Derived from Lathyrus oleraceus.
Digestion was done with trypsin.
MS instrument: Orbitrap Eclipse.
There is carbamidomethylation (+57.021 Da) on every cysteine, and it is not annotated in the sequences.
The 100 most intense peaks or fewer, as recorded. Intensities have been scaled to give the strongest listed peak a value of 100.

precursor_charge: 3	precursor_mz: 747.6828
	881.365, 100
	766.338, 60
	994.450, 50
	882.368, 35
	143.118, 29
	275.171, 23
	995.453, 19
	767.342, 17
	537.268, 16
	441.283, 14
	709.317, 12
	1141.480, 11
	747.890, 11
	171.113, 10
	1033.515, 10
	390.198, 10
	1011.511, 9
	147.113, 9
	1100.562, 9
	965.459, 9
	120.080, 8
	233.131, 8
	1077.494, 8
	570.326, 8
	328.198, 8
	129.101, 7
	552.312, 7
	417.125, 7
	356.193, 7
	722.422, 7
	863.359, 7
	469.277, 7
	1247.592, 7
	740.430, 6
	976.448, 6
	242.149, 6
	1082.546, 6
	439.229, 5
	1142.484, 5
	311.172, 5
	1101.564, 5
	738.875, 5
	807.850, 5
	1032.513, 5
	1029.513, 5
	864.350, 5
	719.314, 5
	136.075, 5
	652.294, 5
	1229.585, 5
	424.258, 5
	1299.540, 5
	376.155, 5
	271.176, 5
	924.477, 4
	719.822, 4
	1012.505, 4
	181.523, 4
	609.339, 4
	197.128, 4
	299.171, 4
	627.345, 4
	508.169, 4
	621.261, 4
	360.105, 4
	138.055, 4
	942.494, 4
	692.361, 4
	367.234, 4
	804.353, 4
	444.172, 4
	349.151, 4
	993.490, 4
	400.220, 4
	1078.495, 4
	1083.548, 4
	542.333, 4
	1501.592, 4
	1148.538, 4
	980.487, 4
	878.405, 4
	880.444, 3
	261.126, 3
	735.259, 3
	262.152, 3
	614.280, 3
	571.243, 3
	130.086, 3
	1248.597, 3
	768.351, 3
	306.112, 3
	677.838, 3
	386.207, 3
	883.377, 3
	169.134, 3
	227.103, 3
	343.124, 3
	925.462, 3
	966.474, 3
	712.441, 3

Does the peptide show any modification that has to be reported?
Yes, the peptide bears deamidation on N10 and oxidation on M14.

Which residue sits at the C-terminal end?
Lysine, K.

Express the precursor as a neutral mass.
2240.027 Da; that is (m/z − 1.00728) times 3.

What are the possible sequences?
GLAGGLTGLN(deam)SSAM(ox)IDGGDFDGAK, 95%

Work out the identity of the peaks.
120.080  imm(F)
129.101  y1-H2O
130.086  y1-NH3
143.118  a2
147.113  y1
171.113  b2
233.131  internal M(ox)I-CO
242.149  b3
261.126  internal M(ox)I
271.176  a4
275.171  y3
299.171  b4
306.112  internal SAM(ox)
328.198  a5
356.193  b5
376.155  internal M(ox)ID
390.198  y4
441.283  a6
469.277  b6
537.268  y5
542.333  a7
552.312  b7-H2O
570.326  b7
571.243  y11 2+
609.339  b8-H2O
627.345  b8
652.294  y6
709.317  y7
722.422  b9-H2O
740.430  b9
766.338  y8
767.342  y8 13C
768.351  y8 13C2
807.850  y16 2+
863.359  y9-H2O
881.365  y9
882.368  y9 13C
883.377  y9 13C2
924.477  b11-H2O
925.462  b11-NH3
942.494  b11
976.448  y10-H2O
994.450  y10
995.453  y10 13C
1011.511  b12-H2O
1029.513  b12
1082.546  b13-H2O
1083.548  b13-H2O 13C
1100.562  b13
1101.564  b13 13C
1141.480  y11
1142.484  y11 13C
1229.585  b14-H2O
1247.592  b14
1248.597  b14 13C
1299.540  y13

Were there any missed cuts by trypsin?
No missed cleavages.

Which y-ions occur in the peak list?
y1, y3, y4, y5, y6, y7, y8, y9, y10, y11, y13 and y16.